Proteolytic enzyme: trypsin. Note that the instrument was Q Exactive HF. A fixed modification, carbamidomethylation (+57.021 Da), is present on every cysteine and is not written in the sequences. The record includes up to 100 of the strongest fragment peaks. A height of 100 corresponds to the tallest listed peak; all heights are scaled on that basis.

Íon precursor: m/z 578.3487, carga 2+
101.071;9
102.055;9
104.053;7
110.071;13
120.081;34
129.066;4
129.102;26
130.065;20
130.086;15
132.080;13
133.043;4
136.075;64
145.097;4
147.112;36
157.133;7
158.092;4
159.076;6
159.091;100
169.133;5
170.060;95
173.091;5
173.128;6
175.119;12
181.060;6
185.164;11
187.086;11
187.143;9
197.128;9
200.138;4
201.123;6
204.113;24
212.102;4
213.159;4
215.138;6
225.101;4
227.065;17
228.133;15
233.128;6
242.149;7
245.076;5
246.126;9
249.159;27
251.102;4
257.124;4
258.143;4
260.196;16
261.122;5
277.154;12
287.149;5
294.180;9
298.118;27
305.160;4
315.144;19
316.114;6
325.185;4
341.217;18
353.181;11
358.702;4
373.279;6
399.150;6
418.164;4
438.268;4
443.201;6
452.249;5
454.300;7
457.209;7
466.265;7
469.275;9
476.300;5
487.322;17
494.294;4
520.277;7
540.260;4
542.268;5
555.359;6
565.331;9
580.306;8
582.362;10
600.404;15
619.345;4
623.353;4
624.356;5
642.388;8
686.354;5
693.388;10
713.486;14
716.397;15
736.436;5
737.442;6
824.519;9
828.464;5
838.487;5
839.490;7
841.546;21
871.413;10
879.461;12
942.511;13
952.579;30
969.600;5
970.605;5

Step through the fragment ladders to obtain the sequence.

In neutral form, the 2+ precursor at m/z 578.3487 has a mass of 1154.683 Da.

The y-ion series, read from the C-terminus, with a start of 19.018 (water plus a proton):
y1 147.112: +128.094 = K
y2 260.196: +113.084 = L/I
y3 373.279: +113.083 = L/I
y4 487.322: +114.043 = N
y5 600.404: +113.082 = L/I
y6 713.486: +113.082 = L/I
y7 841.546: +128.060 = Q
y8 969.600: +128.054 = Q
Final y -> MH+: 186.09 = W

Start at 1.007 (a proton) and follow the b series from the N-terminus:
b2 315.144: +314.137 = a gap that could be Q + W
b3 443.201: +128.057 = Q

The match is the peptide WQQIINLIK. Its calculated mass is 1154.681 Da. The mass differences alone cannot distinguish L from I.

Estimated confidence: very strong, 99%
Assigned peaks: y1 +K 147.112, y2 +I 260.196, y3 +L 373.279, y4 +N 487.322, y5 +I 600.404, y6 +I 713.486, y7 +Q 841.546, y8 +Q 969.600, b2 +WQ 315.144, b3 +Q 443.201, y1-H2O 129.102, y1-NH3 130.086, y7-NH3 824.519, y8-NH3 952.579, b2-NH3 298.118, b7-NH3 879.461, a2 287.149, int. IIN 341.217, int. IINL 454.300, int. QIIN 469.275, Q immonium 101.071, W immonium 159.091, y8+i 970.605